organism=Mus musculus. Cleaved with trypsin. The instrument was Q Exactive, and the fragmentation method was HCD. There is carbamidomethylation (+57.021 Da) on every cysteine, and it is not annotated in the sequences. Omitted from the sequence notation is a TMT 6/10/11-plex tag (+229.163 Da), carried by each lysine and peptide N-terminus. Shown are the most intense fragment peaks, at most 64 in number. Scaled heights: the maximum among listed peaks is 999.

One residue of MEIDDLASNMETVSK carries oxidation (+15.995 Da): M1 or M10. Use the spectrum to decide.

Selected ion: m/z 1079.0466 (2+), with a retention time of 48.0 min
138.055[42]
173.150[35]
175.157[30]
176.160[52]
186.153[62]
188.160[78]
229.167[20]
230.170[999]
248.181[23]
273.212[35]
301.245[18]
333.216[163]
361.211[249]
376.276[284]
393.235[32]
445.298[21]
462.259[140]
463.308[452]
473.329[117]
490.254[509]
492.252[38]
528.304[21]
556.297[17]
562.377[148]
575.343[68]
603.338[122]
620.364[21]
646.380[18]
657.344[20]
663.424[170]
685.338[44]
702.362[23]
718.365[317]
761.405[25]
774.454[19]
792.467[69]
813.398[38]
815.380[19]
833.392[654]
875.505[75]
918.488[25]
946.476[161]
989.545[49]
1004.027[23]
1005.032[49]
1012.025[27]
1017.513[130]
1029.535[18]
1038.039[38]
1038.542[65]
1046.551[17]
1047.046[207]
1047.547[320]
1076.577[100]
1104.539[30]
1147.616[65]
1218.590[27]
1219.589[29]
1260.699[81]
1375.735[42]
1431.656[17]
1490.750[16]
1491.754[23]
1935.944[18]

The modification resides on M10; written in full, MEIDDLASNM[+15.9949]ETVSK. What is seen for b2 at 490.254, b4 at 718.365 and b5 at 833.392 fits M10 and does not fit M1.

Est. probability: 99%
Marked peaks:
cleaved tag 230.170
a1 333.216
b1 361.211
y1 376.276
y2-H2O 445.298
a2 462.259
y2 463.308
b2 490.254
y3 562.377
a3 575.343
b3 603.338
y4 663.424
b4 718.365
y5-H2O 774.454
y5 792.467
b5-H2O 815.380
b5 833.392
y6-CH4SO 875.505
b6 946.476
y7-CH4SO 989.545
b7 1017.513
parent-CH4SO++ 1047.046
parent-CH4SO++ isotope 1047.547
y8-CH4SO 1076.577
b8 1104.539
y9-CH4SO 1147.616
b9 1218.590
b9 isotope 1219.589
y10-CH4SO 1260.699
y11-CH4SO 1375.735
y12-CH4SO 1490.750
y12-CH4SO isotope 1491.754